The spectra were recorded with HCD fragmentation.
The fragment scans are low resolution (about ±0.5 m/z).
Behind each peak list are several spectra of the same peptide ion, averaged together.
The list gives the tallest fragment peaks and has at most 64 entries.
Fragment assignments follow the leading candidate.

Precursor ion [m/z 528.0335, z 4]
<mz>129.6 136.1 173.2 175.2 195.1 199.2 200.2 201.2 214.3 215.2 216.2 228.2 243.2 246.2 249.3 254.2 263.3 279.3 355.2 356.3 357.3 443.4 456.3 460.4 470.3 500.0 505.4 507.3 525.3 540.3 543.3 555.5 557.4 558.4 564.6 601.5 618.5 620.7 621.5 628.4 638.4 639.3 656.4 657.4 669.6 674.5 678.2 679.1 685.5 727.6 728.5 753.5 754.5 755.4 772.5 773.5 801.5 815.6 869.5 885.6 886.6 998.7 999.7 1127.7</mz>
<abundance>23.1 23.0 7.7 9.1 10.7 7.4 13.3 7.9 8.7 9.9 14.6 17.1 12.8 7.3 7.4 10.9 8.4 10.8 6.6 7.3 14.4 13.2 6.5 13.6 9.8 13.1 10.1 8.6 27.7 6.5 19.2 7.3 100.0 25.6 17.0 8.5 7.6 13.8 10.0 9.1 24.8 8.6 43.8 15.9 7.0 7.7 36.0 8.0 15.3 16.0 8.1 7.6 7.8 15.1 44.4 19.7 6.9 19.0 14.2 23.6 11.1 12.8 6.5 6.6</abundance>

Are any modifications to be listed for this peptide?
Yes. Modification entry: carbamidomethylation on C3.

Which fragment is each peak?
175.2 (y1), 195.1 (b2), 279.3 (y5++), 355.2 (b3), 443.4 (y8++ or y4-NH3), 456.3 (b4), 460.4 (y4), 500.0 (y9++), 525.3 (b5-H2O), 540.3 (y5-NH3), 543.3 (b5), 555.5 (y10-H2O++), 557.4 (y5), 558.4 (y5 isotope), 564.6 (y10++), 628.4 (a6), 638.4 (b6-H2O), 639.3 (b6-H2O isotope), 656.4 (b6), 657.4 (b6 isotope), 678.2 (y12++), 685.5 (y6), 727.6 (y13++), 754.5 (y7-H2O), 755.4 (b7), 772.5 (y7), 773.5 (y7 isotope), 869.5 (b8), 885.6 (y8), 886.6 (y8 isotope), 998.7 (y9), 999.7 (y9 isotope), 1127.7 (y10)

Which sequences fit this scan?
HGC(+57.02)TSLVNLELLSKPPSTR, firm, 99%